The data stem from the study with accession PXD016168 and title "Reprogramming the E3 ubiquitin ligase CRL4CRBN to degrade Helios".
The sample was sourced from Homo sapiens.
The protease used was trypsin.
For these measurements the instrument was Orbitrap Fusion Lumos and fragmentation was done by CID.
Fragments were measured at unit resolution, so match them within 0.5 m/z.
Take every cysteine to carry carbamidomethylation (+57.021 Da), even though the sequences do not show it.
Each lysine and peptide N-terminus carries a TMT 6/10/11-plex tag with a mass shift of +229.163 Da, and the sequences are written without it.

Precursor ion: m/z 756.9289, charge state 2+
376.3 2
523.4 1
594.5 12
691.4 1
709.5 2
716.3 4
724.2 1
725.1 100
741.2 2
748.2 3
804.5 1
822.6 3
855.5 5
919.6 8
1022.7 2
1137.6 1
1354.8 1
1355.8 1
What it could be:
1. NM(+15.99)SIIDAFK (secure)
PTMs: oxidation on M2
Molecular formula: C62[13C]8H115N13[15N]2O19S
Precursor error: +0.6 ppm
Neutral mass: 1511.843 Da
Residues whose order the peaks leave open: N1-M2, S3-I4
Peak identities: y1 376.3 | y2 523.4 | y3 594.5 | y4 709.5 | precursor-H2O++ 748.2 | y5 822.6 | b6 919.6 | y7 1022.7 | b8 1137.6